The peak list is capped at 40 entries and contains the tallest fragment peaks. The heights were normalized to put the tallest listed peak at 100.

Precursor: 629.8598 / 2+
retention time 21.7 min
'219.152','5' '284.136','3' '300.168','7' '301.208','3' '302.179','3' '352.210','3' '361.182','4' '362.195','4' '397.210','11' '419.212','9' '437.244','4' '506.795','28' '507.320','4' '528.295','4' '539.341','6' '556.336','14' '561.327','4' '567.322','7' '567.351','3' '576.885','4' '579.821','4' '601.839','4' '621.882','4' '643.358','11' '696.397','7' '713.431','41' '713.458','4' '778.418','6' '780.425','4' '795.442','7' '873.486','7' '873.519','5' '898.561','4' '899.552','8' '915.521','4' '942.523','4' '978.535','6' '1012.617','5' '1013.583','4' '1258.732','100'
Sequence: FVNGKPEGIVAK
Probability: 0.99
Close rivals: nothing close
Mods: none | Formula: C58H95N15O16 | Calculated monoisotopic mass: 1257.7081 Da | Precursor error: -2.4 ppm | Backbone bonds with an ion: 6 of 11 | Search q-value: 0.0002 | Precursor neutral mass: 1257.705 Da
Ion assignments: 219.152 -> a2 | 300.168 -> y6-NH3++ | 361.182 -> b3 | 397.210 -> int(PEGI) | 506.795 -> y10++ | 528.295 -> b5-H2O | 556.336 -> y11++ | 567.322 -> int(PEGIVA) | 643.358 -> b6 | 696.397 -> y7-NH3 | 713.431 -> y7 | 898.561 -> y9 | 942.523 -> b9 | 1258.732 -> parent

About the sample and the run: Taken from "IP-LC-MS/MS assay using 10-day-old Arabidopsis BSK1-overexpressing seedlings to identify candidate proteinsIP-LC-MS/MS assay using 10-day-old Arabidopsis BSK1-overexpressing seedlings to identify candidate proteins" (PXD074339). The sample derives from Arabidopsis thaliana. Recorded for this sample: material: seedlings; time: 10 days; extract: anti-GFP immunoprecipitation. The protease used was trypsin. Mass spectrometer timsTOF Pro, fragmentation CID.